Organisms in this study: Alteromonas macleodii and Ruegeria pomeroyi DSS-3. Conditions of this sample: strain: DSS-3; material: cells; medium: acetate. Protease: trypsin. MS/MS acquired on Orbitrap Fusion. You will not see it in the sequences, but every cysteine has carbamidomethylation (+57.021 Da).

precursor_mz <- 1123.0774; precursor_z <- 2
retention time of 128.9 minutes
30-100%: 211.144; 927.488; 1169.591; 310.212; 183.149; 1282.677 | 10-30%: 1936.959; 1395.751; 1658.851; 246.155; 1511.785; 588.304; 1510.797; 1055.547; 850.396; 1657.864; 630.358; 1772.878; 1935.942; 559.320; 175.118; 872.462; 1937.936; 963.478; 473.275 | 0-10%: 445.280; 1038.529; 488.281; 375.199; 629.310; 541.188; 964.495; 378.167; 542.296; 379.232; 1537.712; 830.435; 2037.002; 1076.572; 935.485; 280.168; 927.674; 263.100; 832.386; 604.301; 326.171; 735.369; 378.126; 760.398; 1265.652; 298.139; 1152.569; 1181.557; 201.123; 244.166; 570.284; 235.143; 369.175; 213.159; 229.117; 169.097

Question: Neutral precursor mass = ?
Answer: By the relation M = (m/z − 1.00728) × 2, M is 2244.140 Da.

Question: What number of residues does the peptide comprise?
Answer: It contains 20 residues.

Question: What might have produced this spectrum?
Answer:
1. PLVYDFDLLNQPAEAALEAR	confident

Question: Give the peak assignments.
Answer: y1 (175.118), y2 (246.155), y3 (375.199), y4 (488.281), y5 (559.320), y6 (630.358), y8 (830.435), y9 (927.488), y10 (1055.547), y11 (1169.591), y12 (1282.677), y13 (1395.751), y14 (1510.797), y15 (1657.864), y16 (1772.878), y17 (1935.942), b2 (211.144), b3 (310.212), b4 (473.275), b5 (588.304), b6 (735.369), b7 (850.396), b8 (963.478), b9 (1076.572), y5-NH3 (542.296), y10-NH3 (1038.529), y11-NH3 (1152.569), y12-NH3 (1265.652), b7-H2O (832.386), a2 (183.149), a4 (445.280), a8 (935.485), int. PA (169.097), int. DL-CO (201.123), int. LV (213.159), int. DL (229.117), int. DF (263.100), int. PAE (298.139), int. PAEA (369.175), int. DFD (378.126), int. VYD (378.167), int. YDFD (541.188), y17 isotope (1936.959)

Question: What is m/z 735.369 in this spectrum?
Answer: The peak at m/z 735.369 comes from b6, that is, the first 6 residues (PLVYDF), charge 1+.